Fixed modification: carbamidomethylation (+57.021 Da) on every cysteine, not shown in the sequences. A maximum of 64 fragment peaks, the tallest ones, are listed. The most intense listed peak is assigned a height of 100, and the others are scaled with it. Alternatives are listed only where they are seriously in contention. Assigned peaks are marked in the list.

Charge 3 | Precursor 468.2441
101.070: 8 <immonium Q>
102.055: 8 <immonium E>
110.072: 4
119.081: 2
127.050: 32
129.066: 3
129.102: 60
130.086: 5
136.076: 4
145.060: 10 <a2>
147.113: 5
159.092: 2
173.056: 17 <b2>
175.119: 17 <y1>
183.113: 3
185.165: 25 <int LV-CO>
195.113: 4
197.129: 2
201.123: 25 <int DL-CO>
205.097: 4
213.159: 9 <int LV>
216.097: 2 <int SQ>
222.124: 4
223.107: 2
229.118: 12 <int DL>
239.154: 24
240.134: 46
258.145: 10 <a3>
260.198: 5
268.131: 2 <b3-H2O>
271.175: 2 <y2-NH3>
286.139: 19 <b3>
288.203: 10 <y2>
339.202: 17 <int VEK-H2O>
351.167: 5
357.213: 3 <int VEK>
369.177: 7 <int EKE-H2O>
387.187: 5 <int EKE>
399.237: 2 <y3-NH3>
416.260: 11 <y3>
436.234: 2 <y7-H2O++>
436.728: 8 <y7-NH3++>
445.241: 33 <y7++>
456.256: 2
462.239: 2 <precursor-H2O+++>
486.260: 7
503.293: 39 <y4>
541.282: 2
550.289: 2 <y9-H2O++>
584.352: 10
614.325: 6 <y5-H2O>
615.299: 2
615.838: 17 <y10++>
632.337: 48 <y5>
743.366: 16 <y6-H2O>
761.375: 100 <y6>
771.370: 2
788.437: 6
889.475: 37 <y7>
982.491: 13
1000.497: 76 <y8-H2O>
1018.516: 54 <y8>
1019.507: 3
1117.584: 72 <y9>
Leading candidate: GDLVEKEESQIR
Est. probability: 99%
Calculated mass: 1401.7100 Da; Share of listed intensity explained: 74%; Backbone bonds with an ion: 10 of 11; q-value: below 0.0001; From protein: Altered inheritance of mitochondria protein 41 (AIM41, A0A8S9A0Y3); Residues: 128-139; Precursor neutral mass: 1401.710 Da

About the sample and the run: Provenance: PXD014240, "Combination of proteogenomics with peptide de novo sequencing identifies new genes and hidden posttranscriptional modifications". Derived from Sordaria macrospora. The sample: strain: R19027 (wild type); genotype: wild type; genome: PRJNA391581; material: mycelium; time: 7 days; medium: BMM liquid medium; method: trypsin digestion, pH 8. The sample was digested using trypsin.